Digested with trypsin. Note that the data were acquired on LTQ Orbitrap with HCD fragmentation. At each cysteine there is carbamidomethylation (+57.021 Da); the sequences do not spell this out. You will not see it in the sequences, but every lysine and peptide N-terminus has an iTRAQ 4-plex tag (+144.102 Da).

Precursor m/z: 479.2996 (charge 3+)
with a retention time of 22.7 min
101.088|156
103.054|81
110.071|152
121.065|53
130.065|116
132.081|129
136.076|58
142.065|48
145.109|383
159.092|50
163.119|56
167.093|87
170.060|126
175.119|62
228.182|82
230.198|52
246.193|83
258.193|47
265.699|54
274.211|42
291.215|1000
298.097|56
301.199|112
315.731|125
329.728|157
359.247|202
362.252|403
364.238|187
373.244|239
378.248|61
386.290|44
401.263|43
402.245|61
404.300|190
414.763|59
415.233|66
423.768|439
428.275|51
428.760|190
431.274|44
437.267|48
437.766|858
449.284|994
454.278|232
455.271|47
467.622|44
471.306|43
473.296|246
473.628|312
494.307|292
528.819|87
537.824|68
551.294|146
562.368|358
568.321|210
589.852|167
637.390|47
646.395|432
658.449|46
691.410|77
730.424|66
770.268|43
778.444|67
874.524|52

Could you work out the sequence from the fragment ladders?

Given a precursor m/z of 479.2996 and a charge of 3+, the neutral mass equals 1434.877 Da.

Starting from water plus a proton (19.018), the y series reads from the C-terminus:
y1 291.215: +272.197 = K(+144.10)
y2 362.252: +71.037 = A
y3 449.284: +87.032 = S
y4 562.368: +113.084 = L/I
y5 691.410: +129.042 = E
y6 778.444: +87.034 = S
Step from the last y ion to MH+: 657.44 = a stretch that the mass alone does not identify

From the N-terminus, the b series, with one proton (1.007) as its origin:
b1 258.193: +257.186 = L/I with the terminal +144.10
b3 658.449: +400.256 = possibly K(+144.10) + Q
b5 874.524: +216.075 = possibly D + T, or E + S

Combined: L{400.256}SELSAK. These steps give only the mass of each gap. Read L as L or I.

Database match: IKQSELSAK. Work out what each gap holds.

400.256: K(itraq4)Q, 400.256 by calculation
Calculated mass 1434.877 Da; observed 1434.877 Da.

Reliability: near certain, 99%
Labelled peaks: 145.109 whole tag | 230.198 a1 | 258.193 b1 | 265.699 b2++ | 291.215 y1 | 329.728 b3++ | 362.252 y2 | 364.238 b4-H2O++ | 373.244 b4++ | 401.263 int KQ | 428.760 b5-H2O++ | 431.274 y3-H2O | 437.766 b5++ | 449.284 y3 | 473.296 precursor-H2O+++ | 473.628 precursor-NH3+++ | 494.307 b6++ | 528.819 b7-H2O++ | 537.824 b7++ | 562.368 y4 | 589.852 y8++ | 658.449 b3 | 691.410 y5 | 778.444 y6 | 874.524 b5